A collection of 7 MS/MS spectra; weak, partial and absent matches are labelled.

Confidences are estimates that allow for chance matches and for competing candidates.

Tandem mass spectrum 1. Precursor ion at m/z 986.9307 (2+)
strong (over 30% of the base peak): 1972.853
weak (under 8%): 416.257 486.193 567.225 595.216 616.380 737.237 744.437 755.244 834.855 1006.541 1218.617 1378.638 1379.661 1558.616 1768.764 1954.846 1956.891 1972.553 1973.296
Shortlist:
- GFTC(cam)EC(cam)PDDFQTVQLR	90%
Precursor mass error: +0.7 ppm | Measured neutral mass: 1971.847 Da | Residues the ladder does not order: G1-F2, T3-E5, P7-D8, D9-F10, T12-V13, Q14-R16
Fragment matches: {"416.257": "y3", "616.380": "y5", "744.437": "y6", "1006.541": "y8", "1218.617": "y10", "1378.638": "y11", "1768.764": "y14", "595.216": "b5", "755.244": "b6", "737.237": "b6-H2O", "567.225": "a5", "1972.853": "precursor"}

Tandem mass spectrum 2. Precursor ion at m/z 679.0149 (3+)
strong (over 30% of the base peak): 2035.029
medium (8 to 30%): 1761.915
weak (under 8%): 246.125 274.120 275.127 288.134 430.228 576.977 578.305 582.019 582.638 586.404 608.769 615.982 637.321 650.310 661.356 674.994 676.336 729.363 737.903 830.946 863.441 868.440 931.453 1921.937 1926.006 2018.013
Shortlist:
- LC(cam)TWTIHFLTTTGEVQK	90%
Precursor mass error: -0.8 ppm | Measured neutral mass: 2034.023 Da | Residues the ladder does not order: T5-L9, T12-K17
Fragment matches: {"661.356": "y6", "863.441": "y8", "737.903": "y13++", "830.946": "y14++", "1761.915": "y15", "1921.937": "y16", "274.120": "b2", "637.321": "b10++", "729.363": "b12-H2O++", "246.125": "a2", "2035.029": "precursor"}

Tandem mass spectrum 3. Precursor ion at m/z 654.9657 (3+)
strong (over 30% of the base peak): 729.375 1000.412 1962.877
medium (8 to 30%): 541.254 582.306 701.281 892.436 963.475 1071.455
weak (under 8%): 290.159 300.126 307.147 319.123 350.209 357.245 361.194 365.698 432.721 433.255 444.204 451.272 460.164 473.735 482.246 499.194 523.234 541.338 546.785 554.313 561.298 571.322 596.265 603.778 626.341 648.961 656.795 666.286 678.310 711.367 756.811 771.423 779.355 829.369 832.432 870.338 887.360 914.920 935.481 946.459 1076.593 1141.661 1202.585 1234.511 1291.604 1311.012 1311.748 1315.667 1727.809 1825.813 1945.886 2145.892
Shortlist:
- HTLVMFYAP(ox)WC(cam)PHC(cam)K	95%
Precursor mass error: +0.7 ppm | Measured neutral mass: 1961.875 Da | Residues the ladder does not order: T2-V4, C14-K15
Fragment matches: {"307.147": "y2", "444.204": "y3", "541.254": "y4", "701.281": "y5", "887.360": "y6", "1000.412": "y7", "1071.455": "y8", "1234.511": "y9", "756.811": "y11++", "1825.813": "y14", "451.272": "b4", "582.306": "b5", "729.375": "b6", "892.436": "b7", "963.475": "b8", "482.246": "b8++", "870.338": "y6-NH3", "433.255": "b4-H2O", "711.367": "b6-H2O", "554.313": "a5", "935.481": "a8", "648.961": "precursor-H2O+++", "1962.877": "precursor", "460.164": "internal P(ox)WC(cam)"}

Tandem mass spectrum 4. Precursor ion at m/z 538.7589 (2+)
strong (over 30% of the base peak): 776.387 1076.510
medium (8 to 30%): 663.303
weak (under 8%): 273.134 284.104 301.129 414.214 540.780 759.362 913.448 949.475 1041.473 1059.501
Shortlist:
- YHLGMYHR	90%
Precursor mass error: +1.0 ppm | Measured neutral mass: 1075.503 Da | Residues the ladder does not order: G4-R8
Fragment matches: {"663.303": "y5", "776.387": "y6", "913.448": "y7", "301.129": "b2", "414.214": "b3", "759.362": "y6-NH3", "273.134": "a2", "1076.510": "precursor"}

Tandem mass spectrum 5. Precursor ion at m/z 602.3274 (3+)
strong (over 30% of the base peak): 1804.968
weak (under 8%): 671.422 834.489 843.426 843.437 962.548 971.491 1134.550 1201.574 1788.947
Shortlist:
- LRYC(cam)LHQYNIVGLR	60%
Measured neutral mass: 1803.960 Da
Fragment matches: {"671.422": "y6", "834.489": "y7", "962.548": "y8", "843.426": "b6", "971.491": "b7", "1134.550": "b8", "1804.968": "precursor"}

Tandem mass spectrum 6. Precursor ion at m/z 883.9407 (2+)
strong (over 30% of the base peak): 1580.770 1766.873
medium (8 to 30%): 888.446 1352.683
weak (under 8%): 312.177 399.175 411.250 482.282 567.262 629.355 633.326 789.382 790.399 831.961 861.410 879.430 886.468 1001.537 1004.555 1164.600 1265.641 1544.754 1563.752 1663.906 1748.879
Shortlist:
- SVPMSTYLVC(cam)FAVHR	99%
Precursor mass error: +1.4 ppm | Measured neutral mass: 1765.867 Da | Residues the ladder does not order: S1-V2, P3-M4, H14-R15
Fragment matches: {"312.177": "y2", "411.250": "y3", "482.282": "y4", "629.355": "y5", "789.382": "y6", "888.446": "y7", "1001.537": "y8", "1164.600": "y9", "1265.641": "y10", "633.326": "y10++", "1352.683": "y11", "1580.770": "y13", "879.430": "b8", "1563.752": "y13-NH3", "861.410": "b8-H2O", "1766.873": "precursor"}

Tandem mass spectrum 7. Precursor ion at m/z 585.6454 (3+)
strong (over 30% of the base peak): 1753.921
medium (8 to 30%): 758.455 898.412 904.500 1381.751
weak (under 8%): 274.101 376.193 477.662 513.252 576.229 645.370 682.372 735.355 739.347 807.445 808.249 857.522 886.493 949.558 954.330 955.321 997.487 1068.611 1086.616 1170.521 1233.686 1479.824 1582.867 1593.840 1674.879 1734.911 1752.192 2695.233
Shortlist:
- RIDFILVYEDESKK	90%
Precursor mass error: -6.1 ppm | Measured neutral mass: 1753.914 Da | Residues the ladder does not order: R1-I5, E9-K14
Fragment matches: {"735.355": "y6", "898.412": "y7", "997.487": "y8", "645.370": "b5", "758.455": "b6", "857.522": "b7"}

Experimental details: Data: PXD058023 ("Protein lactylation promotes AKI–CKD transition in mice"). The biological material was derived from Mus musculus. The protease used was trypsin. MS instrument: timsTOF Pro. Where isotope peaks gave a fragment's charge, it was converted to its singly charged m/z.